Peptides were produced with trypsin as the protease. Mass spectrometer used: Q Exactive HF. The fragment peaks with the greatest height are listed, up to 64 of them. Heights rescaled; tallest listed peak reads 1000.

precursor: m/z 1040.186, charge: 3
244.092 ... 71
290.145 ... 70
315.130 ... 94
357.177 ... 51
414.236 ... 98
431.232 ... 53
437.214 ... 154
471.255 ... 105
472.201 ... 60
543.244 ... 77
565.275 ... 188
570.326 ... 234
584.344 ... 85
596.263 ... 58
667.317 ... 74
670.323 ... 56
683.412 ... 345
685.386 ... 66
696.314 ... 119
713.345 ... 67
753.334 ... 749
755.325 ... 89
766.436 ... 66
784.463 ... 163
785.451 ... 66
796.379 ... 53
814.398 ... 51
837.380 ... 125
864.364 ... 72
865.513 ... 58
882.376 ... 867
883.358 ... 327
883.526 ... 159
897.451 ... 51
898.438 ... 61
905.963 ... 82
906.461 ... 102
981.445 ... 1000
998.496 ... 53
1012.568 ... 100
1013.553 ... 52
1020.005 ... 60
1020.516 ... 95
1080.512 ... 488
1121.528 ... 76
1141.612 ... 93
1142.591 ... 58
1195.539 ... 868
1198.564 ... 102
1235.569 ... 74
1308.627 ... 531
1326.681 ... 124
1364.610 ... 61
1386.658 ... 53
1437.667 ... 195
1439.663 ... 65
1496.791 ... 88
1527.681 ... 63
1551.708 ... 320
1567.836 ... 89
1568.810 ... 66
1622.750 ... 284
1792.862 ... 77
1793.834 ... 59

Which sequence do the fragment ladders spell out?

Precursor record: m/z 1040.186 | charge 3+ | neutral mass 3117.536 Da.

Take water plus a proton (19.018) as the start and read the y series from the C-terminus:
y2 290.145: +271.127 = tentatively D + R, order unknown
y3 437.214: +147.069 = F
y4 565.275: +128.061 = Q
y5 696.314: +131.039 = M
y6 753.334: +57.020 = G
y7 882.376: +129.042 = E
y8 981.445: +99.069 = V
y9 1080.512: +99.067 = V
y10 1195.539: +115.027 = D
y11 1308.627: +113.088 = L/I
y12 1437.667: +129.040 = E
y13 1551.708: +114.041 = N
y14 1622.750: +71.042 = A
y16 1792.862: +170.112 = tentatively A + V, or G + L/I, order unknown
Mass difference, last y ion to MH+: 1325.68 = a stretch that the mass alone does not identify

Reading the b ions from the N-terminus, with a proton (1.007) as the start:
b 414.236: +413.229 = a stretch that the mass alone does not identify
b 471.255: +57.019 = G
b 570.326: +99.071 = V
b 683.412: +113.086 = L/I
b 784.463: +101.051 = T
b 883.526: +99.063 = V
b 1012.568: +129.042 = E
b 1141.612: +129.044 = E
b 1326.681: +185.069 = tentatively A + N, or G + Q, order unknown
b 1496.791: +170.110 = tentatively A + V, or G + L/I, order unknown
b 1567.836: +71.045 = A

What the steps support is <gap 413.229>GVLTVEE<gap 185.069><gap 170.110>ANELDVVEGMQF<gap 271.127>; they leave the rest open. Mass does not tell L from I, so L stands for either.

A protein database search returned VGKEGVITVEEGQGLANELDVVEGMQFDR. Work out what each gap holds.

- VGKE: calculated 413.227, observed 413.229
- GQ: calculated 185.080, observed 185.069
- GL: calculated 170.106, observed 170.110
- DR: calculated 271.128, observed 271.127
Whole peptide: calculated 3117.529 Da, measured 3117.536.

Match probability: 99%
Fragment annotation: 981.445 y8 | 1195.539 y10 | 882.376 y7 | 753.334 y6 | 1308.627 y11 | 1080.512 y9 | 683.412 b7 | 1551.708 y13 | 1622.750 y14 | 570.326 b6 | 1437.667 y12 | 565.275 y4 | 784.463 b8 | 883.526 b9 | 437.214 y3 | 1326.681 b13 | 696.314 y5 | 471.255 b5 | 906.461 b18²⁺ M+1 | 1012.568 b10 | 414.236 b4 | 315.130 EGQ internal | 1141.612 b11 | 1567.836 b16 | 1496.791 b15 | 905.963 b18²⁺ | 1792.862 y16 | 864.364 y7-H2O | 244.092 NE internal | 290.145 y2 | 472.201 NELD internal | 865.513 b9-H2O | 357.177 NEL internal | 897.451 b18-NH3²⁺